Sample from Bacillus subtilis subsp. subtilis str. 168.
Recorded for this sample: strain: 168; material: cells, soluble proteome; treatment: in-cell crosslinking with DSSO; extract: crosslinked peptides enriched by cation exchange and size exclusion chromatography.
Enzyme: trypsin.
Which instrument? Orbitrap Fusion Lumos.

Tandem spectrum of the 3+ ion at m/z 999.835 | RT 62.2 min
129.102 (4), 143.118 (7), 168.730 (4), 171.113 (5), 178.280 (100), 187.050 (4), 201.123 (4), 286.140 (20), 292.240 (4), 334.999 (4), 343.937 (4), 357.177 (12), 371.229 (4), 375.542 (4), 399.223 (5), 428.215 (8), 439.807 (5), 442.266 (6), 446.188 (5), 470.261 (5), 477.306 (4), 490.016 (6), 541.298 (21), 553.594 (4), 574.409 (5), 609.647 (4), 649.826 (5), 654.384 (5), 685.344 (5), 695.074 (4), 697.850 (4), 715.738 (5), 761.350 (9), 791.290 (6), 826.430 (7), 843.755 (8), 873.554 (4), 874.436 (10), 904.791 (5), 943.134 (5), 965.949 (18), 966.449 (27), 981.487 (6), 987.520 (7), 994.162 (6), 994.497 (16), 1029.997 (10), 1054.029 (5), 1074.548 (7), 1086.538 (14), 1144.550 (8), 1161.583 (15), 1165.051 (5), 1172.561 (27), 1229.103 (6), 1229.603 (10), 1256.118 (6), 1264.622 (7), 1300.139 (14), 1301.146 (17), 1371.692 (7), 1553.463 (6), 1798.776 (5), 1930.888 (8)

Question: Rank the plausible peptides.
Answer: GLDIAALGDIKPSDFDAHSSLIQNETNR (99%)

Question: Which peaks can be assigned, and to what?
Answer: 1172.561 y21++, 966.449 y17++ M+1, 541.298 b6, 286.140 b3, 965.949 y17++, 994.497 precursor-NH3+++ M+1, 1161.583 y10, 1300.139 y24++, 1086.538 y19++, 357.177 internal ALGD, 874.436 y7, 1029.997 y18++, 1229.603 y22++ M+1, 761.350 y6, 1930.888 y17, 1144.550 y10-NH3, 428.215 internal KPSD, 987.520 y8, 826.430 b9, 1264.622 y23++, 143.118 a2, 1074.548 y9, 994.162 precursor-NH3+++, 442.266 a5, 1256.118 y23-NH3++, 1229.103 y22++, 470.261 b5, 904.791 y25+++, 171.113 b2, 654.384 b7, 685.344 y12++, 1054.029 b21-NH3++, 649.826 y11++, 399.223 b4, 943.134 y26+++, 201.123 internal SL, 371.229 a4